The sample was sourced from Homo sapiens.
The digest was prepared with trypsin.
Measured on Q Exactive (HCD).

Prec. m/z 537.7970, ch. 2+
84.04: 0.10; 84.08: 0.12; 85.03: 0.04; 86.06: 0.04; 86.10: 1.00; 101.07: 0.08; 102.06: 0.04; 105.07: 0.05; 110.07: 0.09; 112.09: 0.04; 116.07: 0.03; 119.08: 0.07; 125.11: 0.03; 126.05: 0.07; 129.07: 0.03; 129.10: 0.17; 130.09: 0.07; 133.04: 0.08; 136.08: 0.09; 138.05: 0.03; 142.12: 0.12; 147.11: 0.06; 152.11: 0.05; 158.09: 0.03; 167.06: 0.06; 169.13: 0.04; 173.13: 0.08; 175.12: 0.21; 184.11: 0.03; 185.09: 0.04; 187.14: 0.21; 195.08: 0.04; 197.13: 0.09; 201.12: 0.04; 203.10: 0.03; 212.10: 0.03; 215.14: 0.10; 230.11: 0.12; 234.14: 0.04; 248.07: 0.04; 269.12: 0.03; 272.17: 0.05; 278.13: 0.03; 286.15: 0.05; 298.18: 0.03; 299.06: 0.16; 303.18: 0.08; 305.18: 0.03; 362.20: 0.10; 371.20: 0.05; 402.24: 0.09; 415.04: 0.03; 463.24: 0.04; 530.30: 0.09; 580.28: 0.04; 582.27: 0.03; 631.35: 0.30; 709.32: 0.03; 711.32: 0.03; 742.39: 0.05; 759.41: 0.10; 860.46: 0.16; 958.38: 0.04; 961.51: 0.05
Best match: LTTQTQVQR
Certainty: 99%
Competing matches: nothing close
Modifications: none; Calculated mass: 1073.5829 Da; Precursor mass error: -3.2 ppm; Backbone bonds with an ion: 8 of 8; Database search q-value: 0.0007; Protein's organism: Homo sapiens; Measured neutral mass: 1073.579 Da; Residues the ladder does not order: none
Annotated peaks:
84.04 → imm(Q-17)
86.10 → imm(L/I)
101.07 → imm(Q)
112.09 → imm(R-17)
158.09 → y1-17
175.12 → y1
185.09 → int. TT-18
187.14 → a2
197.13 → b2-18
203.10 → int. TT
212.10 → int. TQ-18
215.14 → b2
230.11 → int. TQ
286.15 → y2-17
298.18 → b3-18
303.18 → y2
371.20 → y6-18(2+)
402.24 → y3
530.30 → y4
631.35 → y5
759.41 → y6
860.46 → y7
961.51 → y8